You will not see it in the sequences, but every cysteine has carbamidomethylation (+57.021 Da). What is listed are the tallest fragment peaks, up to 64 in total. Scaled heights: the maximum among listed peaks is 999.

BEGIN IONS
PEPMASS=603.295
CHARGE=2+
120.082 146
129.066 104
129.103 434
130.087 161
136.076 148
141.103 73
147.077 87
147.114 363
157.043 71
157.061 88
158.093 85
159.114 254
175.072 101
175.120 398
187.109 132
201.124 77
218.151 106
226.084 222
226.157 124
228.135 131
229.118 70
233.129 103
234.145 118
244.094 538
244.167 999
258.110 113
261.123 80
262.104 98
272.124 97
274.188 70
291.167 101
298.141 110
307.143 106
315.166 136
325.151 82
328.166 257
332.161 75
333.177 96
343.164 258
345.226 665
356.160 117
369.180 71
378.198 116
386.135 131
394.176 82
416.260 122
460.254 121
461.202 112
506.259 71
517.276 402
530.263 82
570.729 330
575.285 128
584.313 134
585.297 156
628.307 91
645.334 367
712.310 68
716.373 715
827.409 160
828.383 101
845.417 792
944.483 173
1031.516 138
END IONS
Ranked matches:
- SSSVEAQGN[Deamidated]AVR 0.99
Calculated monoisotopic mass: 1204.5684 Da
Explained intensity: 49%
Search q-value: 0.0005
Neutral mass: 1204.575 Da
Ions assigned:
y1 +R: 175.120
y2 +V: 274.188
y3 +A: 345.226
y4 +N[Deamidated]: 460.254
y5 +G: 517.276
y6 +Q: 645.334
y7 +A: 716.373
y8 +E: 845.417
y9 +V: 944.483
y10 +S: 1031.516
b2 +SS: 175.072
b3 +S: 262.104
y1-NH3: 158.093
y6-NH3: 628.307
y8-H2O: 827.409
y8-NH3: 828.383
b2-H2O: 157.061
b3-H2O: 244.094
b4-H2O: 343.164
a2: 147.077
internal SV-CO: 159.114
internal SV: 187.109
internal VE-CO: 201.124
internal VE: 229.118

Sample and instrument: Source species: Arabidopsis thaliana. Sample details: strain: Col-0; genotype: wild type; material: seedlings (cotyledons); treatment: lincomycin; time: 6 days after sowing; extract: soluble protein fraction. The peptides result from digestion with trypsin. The peptides were measured on Q Exactive.